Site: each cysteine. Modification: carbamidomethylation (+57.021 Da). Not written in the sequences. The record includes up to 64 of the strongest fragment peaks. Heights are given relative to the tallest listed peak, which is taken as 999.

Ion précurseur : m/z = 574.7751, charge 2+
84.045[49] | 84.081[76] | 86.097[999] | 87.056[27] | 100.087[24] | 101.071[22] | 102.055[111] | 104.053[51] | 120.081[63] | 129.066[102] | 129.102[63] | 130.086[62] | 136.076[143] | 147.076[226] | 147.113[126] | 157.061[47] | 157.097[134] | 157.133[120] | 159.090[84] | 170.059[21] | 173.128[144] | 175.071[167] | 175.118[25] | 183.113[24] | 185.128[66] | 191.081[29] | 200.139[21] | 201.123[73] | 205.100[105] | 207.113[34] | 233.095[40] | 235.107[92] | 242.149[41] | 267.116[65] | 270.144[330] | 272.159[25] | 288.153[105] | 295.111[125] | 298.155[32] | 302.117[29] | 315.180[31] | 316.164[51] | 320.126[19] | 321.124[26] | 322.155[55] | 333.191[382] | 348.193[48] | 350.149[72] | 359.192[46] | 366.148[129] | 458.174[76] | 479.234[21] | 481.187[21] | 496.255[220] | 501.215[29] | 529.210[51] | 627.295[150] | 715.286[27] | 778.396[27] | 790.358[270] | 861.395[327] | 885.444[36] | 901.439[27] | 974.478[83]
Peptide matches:
- SSLAYMYWK (confidence 99%)
Calculated monoisotopic mass: 1147.5372 Da | Precursor error: -1.4 ppm | Intensity explained: 83% | Bond coverage: 7 of 8 | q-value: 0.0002 | Source protein: Phosphoribosylformylglycinamidine cyclo-ligase (purM, D8DWU8) | Residues: 62-70 | Protein's organism: Segatella baroniae | Precursor neutral mass: 1147.536 Da | Order not shown by the fragments: none
Identified fragments: 84.081 imm. K-NH3; 86.097 imm. L/I; 104.053 imm. M; 129.102 y1-H2O; 130.086 y1-NH3; 136.076 imm. Y; 147.076 a2; 147.113 y1; 157.061 b2-H2O; 157.133 LA-CO internal; 159.090 imm. W; 173.128 SL-CO internal; 175.071 b2; 183.113 SL-H2O internal; 185.128 LA internal; 201.123 SL internal; 207.113 AY-CO internal; 235.107 AY internal; 267.116 YM-CO internal; 270.144 b3-H2O; 272.159 SLA internal; 288.153 b3; 295.111 YM internal; 315.180 y2-H2O; 316.164 y2-NH3; 322.155 YW-CO internal; 333.191 y2; 348.193 LAY internal; 350.149 YW internal; 359.192 b4; 366.148 AYM internal; 458.174 YMY internal; 479.234 LAYM internal; 481.187 MYW internal; 496.255 y3; 529.210 AYMY internal; 627.295 y4; 790.358 y5; 861.395 y6; 974.478 y7

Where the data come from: In terms of species, the sample is from Segatella baroniae B14. Proteins were proteolysed with trypsin. For these measurements the instrument was Q Exactive HF and fragmentation was done by HCD.